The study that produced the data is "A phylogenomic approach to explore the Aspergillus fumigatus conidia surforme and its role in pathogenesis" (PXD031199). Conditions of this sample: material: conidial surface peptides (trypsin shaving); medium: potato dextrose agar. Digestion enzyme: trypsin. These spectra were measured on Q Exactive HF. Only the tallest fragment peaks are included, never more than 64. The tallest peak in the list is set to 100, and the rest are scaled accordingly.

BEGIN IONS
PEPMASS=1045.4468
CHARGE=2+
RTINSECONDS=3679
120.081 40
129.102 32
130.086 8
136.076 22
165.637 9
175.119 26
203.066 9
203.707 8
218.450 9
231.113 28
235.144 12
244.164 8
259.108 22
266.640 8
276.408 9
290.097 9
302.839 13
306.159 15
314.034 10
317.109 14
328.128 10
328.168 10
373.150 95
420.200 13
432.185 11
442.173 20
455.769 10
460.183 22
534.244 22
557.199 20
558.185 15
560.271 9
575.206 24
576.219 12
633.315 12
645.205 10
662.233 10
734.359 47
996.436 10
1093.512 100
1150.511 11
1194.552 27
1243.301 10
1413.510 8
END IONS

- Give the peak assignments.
  m/z 175.119: y1 +R
m/z 306.159: y2 +M
m/z 420.200: y3 +N
m/z 534.244: y4 +N
m/z 633.315: y5 +V
m/z 734.359: y6 +T
m/z 1093.512: y9 +PFD
m/z 1194.552: y10 +T
m/z 259.108: b2 +[-17.0265]-QF
m/z 373.150: b3 +N
m/z 460.183: b4 +S
m/z 575.206: b5 +D
m/z 662.233: b6 +S
m/z 442.173: b4-H2O
m/z 557.199: b5-H2O
m/z 558.185: b5-NH3
m/z 645.205: b6-NH3
m/z 231.113: a2
m/z 432.185: a4
m/z 203.066: int(SD)
m/z 290.097: int(SDS)
m/z 317.109: int(NSD)
m/z 560.271: int(PFDTV)
m/z 120.081: immonium F

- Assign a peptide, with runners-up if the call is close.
  1) [-17.0265]-QFNSDSSFTPFDTVNNMR	0.99

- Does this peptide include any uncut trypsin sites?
  None.

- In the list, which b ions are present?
  b2, b3, b4, b5 and b6.